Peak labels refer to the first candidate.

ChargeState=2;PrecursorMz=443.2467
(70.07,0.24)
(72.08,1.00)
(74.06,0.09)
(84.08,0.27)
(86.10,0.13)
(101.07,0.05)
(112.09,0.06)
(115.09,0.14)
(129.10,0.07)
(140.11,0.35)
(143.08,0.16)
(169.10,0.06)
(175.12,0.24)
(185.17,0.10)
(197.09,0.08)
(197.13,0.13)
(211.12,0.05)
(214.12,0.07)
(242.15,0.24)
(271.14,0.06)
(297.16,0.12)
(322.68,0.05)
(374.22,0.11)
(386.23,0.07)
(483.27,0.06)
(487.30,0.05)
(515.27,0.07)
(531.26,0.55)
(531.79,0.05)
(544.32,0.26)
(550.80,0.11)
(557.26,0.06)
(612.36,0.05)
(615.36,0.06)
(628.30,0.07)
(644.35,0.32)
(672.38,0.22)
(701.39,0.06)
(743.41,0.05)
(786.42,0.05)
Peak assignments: 175.12 = y1 +R | 374.22 = y3 +AQ | 487.30 = y4 +L | 544.32 = y5 +G | 615.36 = y6 +A | 672.38 = y7 +G | 786.42 = y8 +N | 214.12 = b2 +VN | 271.14 = b3 +G | 197.09 = b2-17 | 242.15 = internal AGL | 72.08 = immonium V | 86.10 = immonium L/I | 101.07 = immonium Q | 112.09 = immonium R-17
Hits:
  VNGAGLAQR - 99%
Formula: C36H64N14O12 | Precursor mass error: -4.5 ppm | Explained intensity: 44% | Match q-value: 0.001 | Protein match: Partitioning defective 6 homolog gamma (PARD6G, Q9BYG4) | Observed mass: 884.479 Da

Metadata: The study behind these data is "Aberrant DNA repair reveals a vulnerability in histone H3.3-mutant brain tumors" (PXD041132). The biological source of the sample is Homo sapiens. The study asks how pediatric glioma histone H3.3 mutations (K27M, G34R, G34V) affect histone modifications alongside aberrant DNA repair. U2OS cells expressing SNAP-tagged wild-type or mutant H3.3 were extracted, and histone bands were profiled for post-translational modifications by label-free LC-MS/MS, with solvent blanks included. Sample details: strain: U2OS; material: cells (histone gel bands from total extract). The proteins had been digested by trypsin. Precursors were fragmented using HCD; instrument: Q Exactive HF.